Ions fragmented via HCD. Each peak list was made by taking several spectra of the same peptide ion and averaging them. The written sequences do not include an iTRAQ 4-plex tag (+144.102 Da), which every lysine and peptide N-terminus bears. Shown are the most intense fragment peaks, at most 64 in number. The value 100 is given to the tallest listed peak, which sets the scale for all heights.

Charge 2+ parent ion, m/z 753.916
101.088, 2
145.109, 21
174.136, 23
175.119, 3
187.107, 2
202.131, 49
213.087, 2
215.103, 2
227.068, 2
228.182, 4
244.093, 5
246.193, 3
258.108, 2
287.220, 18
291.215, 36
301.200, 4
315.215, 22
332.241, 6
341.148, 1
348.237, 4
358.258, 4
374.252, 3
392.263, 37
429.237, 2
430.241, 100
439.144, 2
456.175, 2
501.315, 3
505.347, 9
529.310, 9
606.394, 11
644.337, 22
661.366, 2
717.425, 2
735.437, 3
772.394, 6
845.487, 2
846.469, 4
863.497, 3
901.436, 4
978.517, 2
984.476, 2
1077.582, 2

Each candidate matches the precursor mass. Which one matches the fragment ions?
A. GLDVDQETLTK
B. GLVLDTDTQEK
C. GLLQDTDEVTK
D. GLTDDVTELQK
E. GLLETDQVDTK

A

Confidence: near certain
Fragment annotation: [(145.109, "tag ion"), (174.136, "a1"), (187.107, "DV-CO internal"), (202.131, "b1"), (215.103, "DV internal"), (244.093, "DQ internal"), (258.108, "QE internal"), (287.220, "a2"), (291.215, "y1"), (315.215, "b2"), (374.252, "y2-H2O"), (392.263, "y2"), (430.241, "b3"), (501.315, "a4"), (505.347, "y3"), (529.310, "b4"), (606.394, "y4"), (644.337, "b5"), (717.425, "y5-H2O"), (735.437, "y5"), (772.394, "b6"), (845.487, "y6-H2O"), (846.469, "y6-NH3"), (863.497, "y6"), (901.436, "b7"), (978.517, "y7"), (984.476, "b8-H2O"), (1077.582, "y8")]